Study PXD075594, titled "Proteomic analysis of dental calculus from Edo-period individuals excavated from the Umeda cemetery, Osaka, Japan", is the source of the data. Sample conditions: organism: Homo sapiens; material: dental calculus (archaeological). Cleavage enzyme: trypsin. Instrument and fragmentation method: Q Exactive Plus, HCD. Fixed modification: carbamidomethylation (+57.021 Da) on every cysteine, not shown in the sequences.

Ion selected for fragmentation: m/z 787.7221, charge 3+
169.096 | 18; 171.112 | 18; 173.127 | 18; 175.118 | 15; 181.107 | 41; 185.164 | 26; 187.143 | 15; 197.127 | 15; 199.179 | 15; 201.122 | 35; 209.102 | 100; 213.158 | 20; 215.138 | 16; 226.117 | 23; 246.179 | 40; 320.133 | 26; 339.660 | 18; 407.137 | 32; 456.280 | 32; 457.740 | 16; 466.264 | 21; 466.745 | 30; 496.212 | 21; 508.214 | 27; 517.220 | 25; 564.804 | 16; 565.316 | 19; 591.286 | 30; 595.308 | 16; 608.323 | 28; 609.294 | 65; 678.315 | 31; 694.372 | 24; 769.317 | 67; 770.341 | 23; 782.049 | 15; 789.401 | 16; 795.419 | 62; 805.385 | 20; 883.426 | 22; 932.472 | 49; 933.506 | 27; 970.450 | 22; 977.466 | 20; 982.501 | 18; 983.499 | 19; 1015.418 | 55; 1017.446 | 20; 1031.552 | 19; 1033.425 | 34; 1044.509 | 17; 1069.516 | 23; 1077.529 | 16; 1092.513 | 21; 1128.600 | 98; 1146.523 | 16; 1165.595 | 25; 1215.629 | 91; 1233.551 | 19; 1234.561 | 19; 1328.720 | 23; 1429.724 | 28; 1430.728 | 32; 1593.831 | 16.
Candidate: HAQ(+0.98)GTICYTISPVHTVEGYVK, 0.98
Modified residues: deamidation on Q3
Chemical formula: C105H161N27O33S
Calculated mass: 2360.1471 Da
Mass error: -1.1 ppm
Bond coverage: 14 of 20
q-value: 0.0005
Observed mass: 2360.144 Da
Order not fixed by the main ion series: H1-A2, Q3-T5, Y8-T9, G18-Y19, V20-K21
What each peak is: {"173.127": "int(IS-CO)", "181.107": "a2", "187.143": "int(TI-CO)", "197.127": "int(PV)", "201.122": "int(IS)", "209.102": "b2", "215.138": "int(TI)", "246.179": "y2", "320.133": "b3-H2O", "457.740": "y8-H2O^2", "466.264": "y4", "466.745": "y8^2", "496.212": "b5", "508.214": "b9-H2O^2", "517.220": "b9^2", "564.804": "y10^2", "591.286": "b6-H2O", "595.308": "y5", "608.323": "y11^2", "609.294": "b6", "694.372": "y6", "769.317": "b7", "782.049": "prec-NH3^3", "795.419": "y7", "932.472": "y8", "1015.418": "b9-H2O", "1031.552": "y9", "1033.425": "b9", "1128.600": "y10", "1146.523": "b10", "1215.629": "y11", "1233.551": "b11", "1234.561": "b11 isotope", "1328.720": "y12"}